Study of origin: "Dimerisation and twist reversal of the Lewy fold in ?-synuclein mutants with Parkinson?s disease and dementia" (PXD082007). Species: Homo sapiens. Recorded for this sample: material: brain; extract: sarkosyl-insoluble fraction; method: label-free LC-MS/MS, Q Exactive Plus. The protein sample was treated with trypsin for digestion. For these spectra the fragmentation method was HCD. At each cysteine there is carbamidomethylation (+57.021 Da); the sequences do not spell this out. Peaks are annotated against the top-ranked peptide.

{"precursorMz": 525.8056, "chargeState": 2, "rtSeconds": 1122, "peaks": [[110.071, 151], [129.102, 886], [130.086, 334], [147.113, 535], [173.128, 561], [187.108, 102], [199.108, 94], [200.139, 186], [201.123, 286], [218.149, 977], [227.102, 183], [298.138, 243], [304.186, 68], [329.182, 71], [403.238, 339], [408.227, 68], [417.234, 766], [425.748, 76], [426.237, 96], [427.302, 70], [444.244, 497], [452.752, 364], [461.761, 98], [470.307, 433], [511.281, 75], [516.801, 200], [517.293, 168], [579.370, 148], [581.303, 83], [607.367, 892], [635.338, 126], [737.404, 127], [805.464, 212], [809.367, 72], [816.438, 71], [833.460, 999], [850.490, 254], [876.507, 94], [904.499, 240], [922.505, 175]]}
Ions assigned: b7 = 833.460, y2 = 218.149, b5 = 607.367, y1-H2O = 129.102, b7++ = 417.234, a2 = 173.128, y1 = 147.113, y4 = 444.244, b4 = 470.307, b8++ = 452.752, y1-NH3 = 130.086, b2 = 201.123, y7 = 850.490, internal PEA = 298.138, b8 = 904.499, a7 = 805.464, precursor-H2O++ = 516.801, y2-H2O = 200.139, internal PE = 227.102, precursor-NH3++ = 517.293, imm. H = 110.071, a5 = 579.370, y6 = 737.404, y4-H2O = 426.237, a8 = 876.507, internal PE-CO = 199.108, y5 = 581.303, y7++ = 425.748, y3-H2O = 329.182, b7-NH3 = 816.438, b7-H2O++ = 408.227, b5++ = 304.186
Peptide matches:
* SLLRHPEAK | almost certain
Formula: C46H79N15O13; Calculated mass: 1049.5982 Da; Share of listed intensity explained: 91%; Bond coverage: 6 of 8; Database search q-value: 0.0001; Protein: 2-oxoglutarate dehydrogenase-like, mitochondrial (OGDHL, Q9ULD0); Position in protein: 847-855; Measured neutral mass: 1049.597 Da